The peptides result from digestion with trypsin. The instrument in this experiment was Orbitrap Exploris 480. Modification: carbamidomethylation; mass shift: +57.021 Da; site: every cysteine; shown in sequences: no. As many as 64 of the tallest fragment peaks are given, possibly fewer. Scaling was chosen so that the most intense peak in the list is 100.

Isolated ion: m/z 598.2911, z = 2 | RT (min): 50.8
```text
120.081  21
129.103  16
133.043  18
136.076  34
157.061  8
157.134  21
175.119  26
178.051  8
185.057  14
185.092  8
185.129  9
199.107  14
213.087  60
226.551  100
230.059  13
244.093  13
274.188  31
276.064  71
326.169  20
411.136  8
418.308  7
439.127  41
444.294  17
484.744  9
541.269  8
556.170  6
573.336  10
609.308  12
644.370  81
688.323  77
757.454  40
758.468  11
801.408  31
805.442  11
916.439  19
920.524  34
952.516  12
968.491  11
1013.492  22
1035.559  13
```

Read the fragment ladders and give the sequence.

Given a precursor m/z of 598.2911 and a charge of 2+, the neutral mass equals 1194.568 Da.

With water plus a proton (19.018) as the starting point, the y ladder from the C-terminus reads:
y1 175.119: +156.101 = R
y 444.294: +269.175 = a gap consistent with L/I + R
y 573.336: +129.042 = E
y 644.370: +71.034 = A
y 757.454: +113.084 = L/I
y 920.524: +163.070 = Y
y 1035.559: +115.035 = D
The gap from the last y ion to the whole peptide (MH+) is 160.02, which corresponds to C(+57.02)

b ladder from the N-terminus, baseline proton = 1.007:
b2 276.064: +275.057 = a gap consistent with C(+57.02) + D
b3 439.127: +163.063 = Y

The steps fix CDYLAE(269.175 Da)R, where a mass stands for residues that they leave open. L is written for L/I.

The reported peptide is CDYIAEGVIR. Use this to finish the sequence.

Gap 269.175 -> GVI (269.174)
Its calculated mass is 1194.570 Da, and the precursor gives 1194.568.

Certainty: confident, 99%
Assigned peaks: [(175.119, "y1"), (444.294, "y4"), (573.336, "y5"), (644.370, "y6"), (757.454, "y7"), (920.524, "y8"), (1035.559, "y9"), (276.064, "b2"), (439.127, "b3"), (133.043, "a1"), (411.136, "a3"), (136.076, "imm. Y")]